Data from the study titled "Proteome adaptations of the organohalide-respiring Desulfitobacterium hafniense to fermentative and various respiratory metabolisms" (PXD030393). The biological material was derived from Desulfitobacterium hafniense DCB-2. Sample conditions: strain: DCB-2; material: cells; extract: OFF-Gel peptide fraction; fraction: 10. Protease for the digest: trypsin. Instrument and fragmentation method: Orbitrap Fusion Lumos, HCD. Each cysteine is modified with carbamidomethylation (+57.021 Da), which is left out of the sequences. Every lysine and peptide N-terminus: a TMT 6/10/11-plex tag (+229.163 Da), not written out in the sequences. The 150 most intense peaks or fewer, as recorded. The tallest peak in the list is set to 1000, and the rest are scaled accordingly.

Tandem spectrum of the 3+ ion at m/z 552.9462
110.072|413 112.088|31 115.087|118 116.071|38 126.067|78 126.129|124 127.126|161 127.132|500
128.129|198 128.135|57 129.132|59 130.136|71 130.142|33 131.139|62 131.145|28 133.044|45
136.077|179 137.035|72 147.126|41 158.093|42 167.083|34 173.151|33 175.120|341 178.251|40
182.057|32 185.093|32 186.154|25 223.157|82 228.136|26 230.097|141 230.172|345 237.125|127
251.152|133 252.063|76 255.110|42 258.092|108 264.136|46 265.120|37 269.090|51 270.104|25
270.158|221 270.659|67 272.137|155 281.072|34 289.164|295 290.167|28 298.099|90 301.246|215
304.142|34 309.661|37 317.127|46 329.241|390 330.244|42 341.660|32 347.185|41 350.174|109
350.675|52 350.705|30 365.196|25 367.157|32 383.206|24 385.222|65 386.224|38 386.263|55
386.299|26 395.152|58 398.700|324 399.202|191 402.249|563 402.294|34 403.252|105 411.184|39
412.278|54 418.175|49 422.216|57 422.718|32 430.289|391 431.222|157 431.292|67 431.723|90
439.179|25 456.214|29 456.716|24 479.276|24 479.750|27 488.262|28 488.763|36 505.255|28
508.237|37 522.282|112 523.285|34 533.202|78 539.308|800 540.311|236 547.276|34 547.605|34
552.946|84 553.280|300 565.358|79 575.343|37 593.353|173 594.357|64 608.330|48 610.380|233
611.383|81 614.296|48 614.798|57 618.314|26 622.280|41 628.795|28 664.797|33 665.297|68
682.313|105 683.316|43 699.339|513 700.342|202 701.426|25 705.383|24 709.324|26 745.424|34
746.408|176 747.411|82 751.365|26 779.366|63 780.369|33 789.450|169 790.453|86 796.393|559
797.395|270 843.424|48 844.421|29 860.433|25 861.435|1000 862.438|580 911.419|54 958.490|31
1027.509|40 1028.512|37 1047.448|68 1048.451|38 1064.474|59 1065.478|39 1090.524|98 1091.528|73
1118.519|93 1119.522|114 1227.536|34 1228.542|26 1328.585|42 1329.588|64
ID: VTYH[Oxidation]DPCHLNR [good, 90%]
Mods: oxidation on H4 | Formula: C68[13C]4H110N21[15N]O21S | Explained intensity: 84% | Cleavages seen: 10 of 10 | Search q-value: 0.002 | Measured neutral mass: 1655.817 Da | Residues whose order the peaks leave open: none
What each peak is: 110.07 imm. H, 112.09 imm. R-NH3, 126.13 tag reporter, 127.13 tag reporter, 127.13 tag reporter, 128.13 tag reporter, 128.14 tag reporter, 129.13 tag reporter, 130.14 tag reporter, 130.14 tag reporter, 131.14 tag reporter, 131.15 tag reporter, 133.04 imm. C(cam), 136.08 imm. Y, 158.09 y1-NH3, 175.12 y1, 223.16 internal HL-CO, 228.14 internal LN, 230.10 internal PC-CO, 230.17 tag ion, 237.13 internal TY-CO, 251.15 internal HL, 258.09 internal PC, 265.12 internal TY, 269.09 internal H[Oxidation]D, 270.10 internal CH-CO, 270.16 y4 2+, 270.66 y4 2+ 13C, 272.14 y2-NH3, 289.16 y2, 290.17 y2 13C, 298.10 internal CH, 301.25 a1, 317.13 internal YH[Oxidation], 329.24 b1, 330.24 b1 13C, 341.66 y5-NH3 2+, 350.17 y5 2+, 350.68 y5 2+ 13C, 365.20 internal HLN, 385.22 y3-NH3, 395.15 internal PCH, 398.70 y6 2+, 399.20 y6 2+ 13C, 402.25 y3, 402.29 a2, 403.25 y3 13C, 411.18 internal CHL, 412.28 b2-H2O, 418.18 internal TYH[Oxidation], 422.22 b5-H2O 2+, 422.72 b5-H2O 2+ 13C, 430.29 b2, 431.22 b5 2+, 431.29 b2 13C, 431.72 b5 2+ 13C, 456.21 y7 2+, 456.72 y7 2+ 13C, 479.75 b6 2+, 508.24 internal PCHL, 522.28 y4-NH3, 523.29 y4-NH3 13C, 533.20 internal TYH[Oxidation]D, 539.31 y4, 540.31 y4 13C, 547.28 p-NH3 3+, 552.95 p 3+, 565.36 a3, 575.34 b3-H2O, 593.35 b3, 594.36 b3 13C, 622.28 internal PCHLN, 664.80 y10 2+, 682.31 y5-NH3, 683.32 y5-NH3 13C, 699.34 y5, 700.34 y5 13C, 746.41 b4, 747.41 b4 13C, 779.37 y6-NH3, 780.37 y6-NH3 13C, 796.39 y6, 797.40 y6 13C, 843.42 b5-H2O, 844.42 b5-H2O 13C, 861.44 b5, 862.44 b5 13C, 911.42 y7, 958.49 b6, 1047.45 y8-NH3, 1048.45 y8-NH3 13C, 1064.47 y8, 1065.48 y8 13C, 1090.52 a7, 1091.53 a7 13C, 1118.52 b7, 1119.52 b7 13C, 1227.54 y9, 1228.54 y9 13C, 1328.59 y10, 1329.59 y10 13C